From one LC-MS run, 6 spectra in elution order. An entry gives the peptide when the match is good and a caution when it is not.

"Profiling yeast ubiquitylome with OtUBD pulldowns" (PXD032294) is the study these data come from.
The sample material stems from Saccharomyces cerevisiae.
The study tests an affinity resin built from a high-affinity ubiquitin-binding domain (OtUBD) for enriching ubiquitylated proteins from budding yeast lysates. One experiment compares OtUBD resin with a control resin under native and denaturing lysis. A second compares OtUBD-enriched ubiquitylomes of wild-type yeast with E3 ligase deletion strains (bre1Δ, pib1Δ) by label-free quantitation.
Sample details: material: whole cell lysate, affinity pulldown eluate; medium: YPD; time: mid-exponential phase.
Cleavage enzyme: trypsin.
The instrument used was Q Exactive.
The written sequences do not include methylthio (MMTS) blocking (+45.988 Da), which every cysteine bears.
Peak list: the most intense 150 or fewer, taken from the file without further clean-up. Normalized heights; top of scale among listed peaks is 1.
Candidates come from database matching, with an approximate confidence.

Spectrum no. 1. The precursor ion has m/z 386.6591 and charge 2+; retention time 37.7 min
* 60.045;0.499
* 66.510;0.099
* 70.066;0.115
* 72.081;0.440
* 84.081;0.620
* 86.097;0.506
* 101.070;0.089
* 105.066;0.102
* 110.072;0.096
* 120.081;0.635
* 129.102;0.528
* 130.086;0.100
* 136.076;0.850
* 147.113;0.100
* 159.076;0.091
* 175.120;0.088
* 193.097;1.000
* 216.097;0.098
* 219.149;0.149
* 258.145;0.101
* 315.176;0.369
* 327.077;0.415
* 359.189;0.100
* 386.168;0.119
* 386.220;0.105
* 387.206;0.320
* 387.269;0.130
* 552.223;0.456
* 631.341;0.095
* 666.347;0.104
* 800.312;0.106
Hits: none found

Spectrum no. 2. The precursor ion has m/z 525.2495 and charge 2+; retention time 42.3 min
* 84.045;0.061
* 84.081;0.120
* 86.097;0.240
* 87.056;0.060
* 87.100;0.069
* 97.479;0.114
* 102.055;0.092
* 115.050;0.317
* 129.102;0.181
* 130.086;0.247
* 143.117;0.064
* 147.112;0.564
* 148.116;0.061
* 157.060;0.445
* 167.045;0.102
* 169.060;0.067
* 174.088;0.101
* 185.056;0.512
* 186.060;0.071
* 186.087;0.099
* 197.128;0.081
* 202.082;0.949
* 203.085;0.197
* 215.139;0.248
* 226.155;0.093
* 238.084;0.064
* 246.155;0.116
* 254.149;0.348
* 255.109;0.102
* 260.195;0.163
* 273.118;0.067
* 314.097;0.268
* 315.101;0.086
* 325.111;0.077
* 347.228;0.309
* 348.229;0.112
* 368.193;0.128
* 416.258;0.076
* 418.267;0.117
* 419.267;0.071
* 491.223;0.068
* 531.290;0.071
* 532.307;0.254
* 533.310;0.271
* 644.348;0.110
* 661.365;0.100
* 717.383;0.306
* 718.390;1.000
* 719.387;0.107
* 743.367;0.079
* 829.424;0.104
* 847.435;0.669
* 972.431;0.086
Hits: no reliable match

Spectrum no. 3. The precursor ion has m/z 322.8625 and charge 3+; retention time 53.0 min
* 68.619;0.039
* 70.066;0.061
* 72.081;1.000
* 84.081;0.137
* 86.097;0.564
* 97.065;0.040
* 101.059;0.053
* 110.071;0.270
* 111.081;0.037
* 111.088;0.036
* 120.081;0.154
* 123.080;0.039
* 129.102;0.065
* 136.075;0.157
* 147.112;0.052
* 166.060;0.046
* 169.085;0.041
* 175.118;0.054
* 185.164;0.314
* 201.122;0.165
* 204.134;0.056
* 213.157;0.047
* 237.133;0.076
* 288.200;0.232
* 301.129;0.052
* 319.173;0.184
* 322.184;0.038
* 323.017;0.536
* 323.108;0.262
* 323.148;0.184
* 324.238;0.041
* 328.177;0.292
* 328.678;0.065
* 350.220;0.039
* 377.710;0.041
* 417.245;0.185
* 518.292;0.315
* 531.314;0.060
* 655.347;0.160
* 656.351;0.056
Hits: no confident match

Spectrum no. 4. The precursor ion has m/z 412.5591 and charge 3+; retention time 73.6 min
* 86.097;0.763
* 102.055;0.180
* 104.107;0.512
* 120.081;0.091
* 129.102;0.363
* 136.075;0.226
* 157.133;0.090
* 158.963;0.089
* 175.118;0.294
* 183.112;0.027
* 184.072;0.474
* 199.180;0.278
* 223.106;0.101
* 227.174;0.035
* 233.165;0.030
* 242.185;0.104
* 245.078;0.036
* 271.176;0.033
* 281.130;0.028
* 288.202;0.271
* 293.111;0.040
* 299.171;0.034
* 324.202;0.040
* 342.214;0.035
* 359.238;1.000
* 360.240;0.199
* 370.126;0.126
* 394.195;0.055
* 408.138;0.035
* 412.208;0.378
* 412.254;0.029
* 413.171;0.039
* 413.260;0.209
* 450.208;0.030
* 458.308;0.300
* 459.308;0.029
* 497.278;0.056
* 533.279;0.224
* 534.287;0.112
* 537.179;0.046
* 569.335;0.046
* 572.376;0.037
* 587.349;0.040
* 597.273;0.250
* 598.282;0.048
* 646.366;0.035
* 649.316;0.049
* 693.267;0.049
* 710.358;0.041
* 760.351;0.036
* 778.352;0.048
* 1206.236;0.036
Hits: unknown

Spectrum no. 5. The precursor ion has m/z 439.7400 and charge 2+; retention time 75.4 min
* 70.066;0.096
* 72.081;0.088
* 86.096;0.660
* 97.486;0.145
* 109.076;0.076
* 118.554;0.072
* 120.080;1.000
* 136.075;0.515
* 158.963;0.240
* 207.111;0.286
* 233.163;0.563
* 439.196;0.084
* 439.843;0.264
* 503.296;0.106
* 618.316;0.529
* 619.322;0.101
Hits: not identified

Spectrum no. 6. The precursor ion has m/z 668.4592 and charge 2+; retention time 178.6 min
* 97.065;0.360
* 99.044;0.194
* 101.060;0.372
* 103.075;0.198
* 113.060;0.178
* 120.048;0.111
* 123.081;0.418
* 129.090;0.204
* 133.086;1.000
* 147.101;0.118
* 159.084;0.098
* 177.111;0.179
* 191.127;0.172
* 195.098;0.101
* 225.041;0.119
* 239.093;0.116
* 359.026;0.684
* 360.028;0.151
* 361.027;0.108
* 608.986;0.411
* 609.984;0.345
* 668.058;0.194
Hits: no peptide assigned